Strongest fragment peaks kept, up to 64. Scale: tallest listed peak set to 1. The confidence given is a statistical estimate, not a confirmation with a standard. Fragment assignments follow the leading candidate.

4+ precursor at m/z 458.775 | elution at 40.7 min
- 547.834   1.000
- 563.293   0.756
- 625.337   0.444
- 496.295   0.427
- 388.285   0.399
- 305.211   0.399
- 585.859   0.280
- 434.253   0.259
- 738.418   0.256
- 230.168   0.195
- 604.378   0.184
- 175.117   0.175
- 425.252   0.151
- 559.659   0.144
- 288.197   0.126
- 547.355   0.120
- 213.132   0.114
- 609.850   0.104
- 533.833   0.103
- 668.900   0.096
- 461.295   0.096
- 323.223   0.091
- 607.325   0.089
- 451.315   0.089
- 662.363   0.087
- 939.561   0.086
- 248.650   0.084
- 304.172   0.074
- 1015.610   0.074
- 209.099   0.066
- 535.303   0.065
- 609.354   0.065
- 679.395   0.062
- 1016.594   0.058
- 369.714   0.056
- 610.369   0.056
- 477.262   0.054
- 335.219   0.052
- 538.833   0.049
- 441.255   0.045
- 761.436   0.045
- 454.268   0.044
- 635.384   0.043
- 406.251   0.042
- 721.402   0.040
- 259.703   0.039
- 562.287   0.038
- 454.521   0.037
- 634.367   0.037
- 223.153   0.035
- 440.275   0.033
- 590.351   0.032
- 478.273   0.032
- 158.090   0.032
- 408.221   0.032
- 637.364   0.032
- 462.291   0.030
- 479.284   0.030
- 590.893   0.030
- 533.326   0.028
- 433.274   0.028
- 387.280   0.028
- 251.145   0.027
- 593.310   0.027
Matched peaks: 158.090 [y1-NH3]; 175.117 [y1]; 213.132 [y3^2]; 248.650 [y4^2]; 288.197 [y2]; 305.211 [cleaved tag]; 369.714 [y6^2]; 425.252 [y3]; 434.253 [b1]; 454.268 [precursor-H2O^4]; 454.521 [precursor-NH3^4]; 496.295 [y4]; 535.303 [a2]; 538.833 [b4-H2O^2]; 547.834 [b4^2]; 563.293 [b2]; 585.859 [y7^2]; 604.378 [b5^2]; 607.325 [y5-H2O]; 625.337 [y5]; 634.367 [a3]; 662.363 [b3]; 668.900 [b6^2]; 738.418 [y6]
Best candidate: (tmtpro)-EEVK(tmtpro)LEAHIR
Probability correct: 99%
Competing matches: -
Molecular formula: C69[13C]14H140N18[15N]4O23
Explained intensity: 66%
Backbone bonds with an ion: 9 of 9
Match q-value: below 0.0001
Neutral mass: 1831.071 Da

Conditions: Species in the dataset: Homo sapiens and Bos taurus. Conditions of this sample: strain: Expi293; material: cell line tryptic peptides; treatment: Tris quench. Cleavage enzyme: trypsin. Acquisition: HCD on Orbitrap Ascend.